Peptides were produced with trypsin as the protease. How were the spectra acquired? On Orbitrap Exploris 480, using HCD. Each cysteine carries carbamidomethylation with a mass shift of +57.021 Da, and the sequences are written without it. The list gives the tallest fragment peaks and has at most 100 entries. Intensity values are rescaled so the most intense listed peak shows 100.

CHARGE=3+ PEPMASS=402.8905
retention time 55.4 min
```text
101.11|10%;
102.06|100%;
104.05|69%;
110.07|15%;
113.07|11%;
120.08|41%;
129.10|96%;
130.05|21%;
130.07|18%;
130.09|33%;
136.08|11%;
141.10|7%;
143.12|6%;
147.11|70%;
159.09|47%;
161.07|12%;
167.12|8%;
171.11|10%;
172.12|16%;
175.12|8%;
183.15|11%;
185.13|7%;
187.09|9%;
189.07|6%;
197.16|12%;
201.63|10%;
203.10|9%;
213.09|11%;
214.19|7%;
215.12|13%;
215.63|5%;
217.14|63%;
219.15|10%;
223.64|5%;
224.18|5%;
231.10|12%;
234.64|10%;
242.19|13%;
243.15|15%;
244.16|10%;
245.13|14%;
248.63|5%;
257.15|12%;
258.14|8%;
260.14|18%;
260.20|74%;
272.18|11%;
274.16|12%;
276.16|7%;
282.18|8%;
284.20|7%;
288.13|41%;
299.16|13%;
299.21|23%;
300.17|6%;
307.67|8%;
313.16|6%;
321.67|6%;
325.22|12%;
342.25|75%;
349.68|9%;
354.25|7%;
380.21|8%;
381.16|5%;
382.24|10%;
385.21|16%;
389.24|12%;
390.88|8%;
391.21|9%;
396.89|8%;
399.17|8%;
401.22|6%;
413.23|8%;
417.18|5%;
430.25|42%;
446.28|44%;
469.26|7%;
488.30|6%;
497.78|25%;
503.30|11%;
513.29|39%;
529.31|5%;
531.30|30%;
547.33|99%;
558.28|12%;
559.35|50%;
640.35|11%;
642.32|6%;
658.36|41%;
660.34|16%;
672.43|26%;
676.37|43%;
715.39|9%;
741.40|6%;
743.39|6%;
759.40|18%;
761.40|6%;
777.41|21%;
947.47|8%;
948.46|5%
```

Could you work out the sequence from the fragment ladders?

Precursor record: m/z 402.8905 | charge 3+ | neutral mass 1205.650 Da.

For the y series, read from the C-terminus and start from water plus a proton (19.018):
y1 147.11: +128.09 = K
y2 260.20: +113.09 = L/I
y3 446.28: +186.08 = W
y4 547.33: +101.05 = T
y5 676.37: +129.04 = E
y6 777.41: +101.04 = T
How far from the last y ion to MH+? 429.25 = an unassigned stretch

The b series is read from the N-terminus and starts from a proton (1.007):
b2 242.19: +241.18 = a gap that fits K + L/I (order open)
b3 299.21: +57.02 = G
b4 430.25: +131.04 = M
b5 531.30: +101.05 = T
b6 660.34: +129.04 = E
b8 947.47: +287.13 = a gap that fits M + R, or T + W (order open)
MH+ - H2O - last b ion: 241.18 = a gap that fits K + L/I (order open)

Reading, N- to C-terminus: [241.18]GMTETWLK (unresolved stretches are given as masses). I and L are not distinguished.

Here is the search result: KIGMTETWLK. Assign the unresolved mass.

- KI: calculated 241.179, observed 241.18
Total: 1205.648 Da calculated, 1205.650 Da from the precursor.

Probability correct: 99%
Fragment ions:
- 147.11: y1
- 260.20: y2
- 446.28: y3
- 223.64: y3²⁺
- 547.33: y4
- 274.16: y4²⁺
- 676.37: y5
- 777.41: y6
- 242.19: b2
- 299.21: b3
- 430.25: b4
- 215.63: b4²⁺
- 531.30: b5
- 660.34: b6
- 947.47: b8
- 129.10: y1-H2O
- 130.09: y1-NH3
- 529.31: y4-H2O
- 658.36: y5-H2O
- 759.40: y6-H2O
- 380.21: y6-H2O²⁺
- 948.46: y8-NH3
- 224.18: b2-H2O
- 282.18: b3-NH3
- 141.10: b3-H2O²⁺
- 413.23: b4-NH3
- 513.29: b5-H2O
- 257.15: b5-H2O²⁺
- 642.32: b6-H2O
- 321.67: b6-H2O²⁺
- 101.11: a1
- 214.19: a2
- 503.30: a5
- 396.89: parent-H2O³⁺
- 143.12: IG-CO internal
- 161.07: GM-CO internal
- 171.11: IG internal
- 189.07: GM internal
- 203.10: TE-CO internal
- 213.09: TE-H2O internal
- 231.10: TE internal
- 260.14: TW-CO internal
- 272.18: WL-CO internal
- 288.13: TW internal
- 300.17: WL internal
- 399.17: ETW-H2O internal
- 401.22: TWL internal
- 417.18: ETW internal
- 102.06: imm. E
- 104.05: imm. M
- 159.09: imm. W